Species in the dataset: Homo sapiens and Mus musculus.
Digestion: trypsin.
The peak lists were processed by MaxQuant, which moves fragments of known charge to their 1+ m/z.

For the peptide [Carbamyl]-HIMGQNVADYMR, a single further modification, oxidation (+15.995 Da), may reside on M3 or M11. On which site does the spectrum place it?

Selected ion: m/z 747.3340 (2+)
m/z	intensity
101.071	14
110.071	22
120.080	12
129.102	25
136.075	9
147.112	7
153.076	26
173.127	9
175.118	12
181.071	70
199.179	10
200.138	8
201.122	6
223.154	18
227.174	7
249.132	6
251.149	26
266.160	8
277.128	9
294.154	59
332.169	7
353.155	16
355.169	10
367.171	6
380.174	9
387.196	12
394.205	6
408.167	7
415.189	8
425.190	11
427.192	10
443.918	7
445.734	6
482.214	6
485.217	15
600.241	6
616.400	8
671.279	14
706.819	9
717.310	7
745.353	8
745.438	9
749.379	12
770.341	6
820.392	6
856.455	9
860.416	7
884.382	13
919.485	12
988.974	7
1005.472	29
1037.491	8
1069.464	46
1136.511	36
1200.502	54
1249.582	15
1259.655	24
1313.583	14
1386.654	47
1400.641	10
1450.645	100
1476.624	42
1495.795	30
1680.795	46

The signal assigned to y3 at 485.217, y5 at 671.279 and y9 at 1069.464 is compatible with M11 and not with M3. M11 bears the modification, and the peptide is [Carbamyl]-HIMGQNVADYM[Oxidation]R.

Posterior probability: 85%
Fragment annotation:
- immonium Q, 101.071
- immonium H, 110.071
- immonium Y, 136.075
- a1, 153.076
- y1, 175.118
- b1, 181.071
- a2, 266.160
- b2, 294.154
- b3, 425.190
- b4, 482.214
- y3, 485.217
- y4, 600.241
- y5, 671.279
- y6, 770.341
- y7-64, 820.392
- y7, 884.382
- y9-64, 1005.472
- y9, 1069.464
- y10-64, 1136.511
- y10, 1200.502
- y11-64, 1249.582
- y11, 1313.583